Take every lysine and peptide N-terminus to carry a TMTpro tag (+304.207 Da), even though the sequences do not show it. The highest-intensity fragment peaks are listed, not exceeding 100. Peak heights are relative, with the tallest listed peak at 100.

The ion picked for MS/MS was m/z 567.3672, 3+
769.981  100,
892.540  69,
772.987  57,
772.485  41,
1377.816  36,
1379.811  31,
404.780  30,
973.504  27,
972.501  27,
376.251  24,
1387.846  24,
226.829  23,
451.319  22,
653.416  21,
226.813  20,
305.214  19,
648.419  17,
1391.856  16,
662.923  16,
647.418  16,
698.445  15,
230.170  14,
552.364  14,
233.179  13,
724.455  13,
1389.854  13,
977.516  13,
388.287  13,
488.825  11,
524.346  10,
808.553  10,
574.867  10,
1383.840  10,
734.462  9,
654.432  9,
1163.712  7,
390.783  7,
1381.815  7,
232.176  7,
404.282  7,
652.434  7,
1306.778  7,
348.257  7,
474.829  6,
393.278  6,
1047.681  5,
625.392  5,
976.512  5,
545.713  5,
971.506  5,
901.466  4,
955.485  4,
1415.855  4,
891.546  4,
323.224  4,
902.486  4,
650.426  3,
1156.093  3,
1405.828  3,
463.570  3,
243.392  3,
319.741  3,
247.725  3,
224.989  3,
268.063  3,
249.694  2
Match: AKPAATTK (confidence 99%)
PTMs: only the fixed ones
Monoisotopic mass: 1699.0814 Da
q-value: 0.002
Protein: Putative actin-binding protein (Bd0697, Q6MPZ1)
Observed mass: 1699.080 Da
Explained peaks: 451.319: y1 +K, 552.364: y2 +T, 653.416: y3 +T, 724.455: y4 +A, 892.540: y6 +PA, 662.923: y7^2 +K, 376.251: b1 +A, 808.553: b2 +K, 404.780: b2^2, 488.825: b4^2 +PA, 1047.681: b5 +A, 524.346: b5^2, 574.867: b6^2 +T, 625.392: b7^2 +T, 348.257: a1, 305.214: whole tag

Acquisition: Proteins were cut into peptides with trypsin. Instrument for these spectra: Orbitrap Fusion Lumos.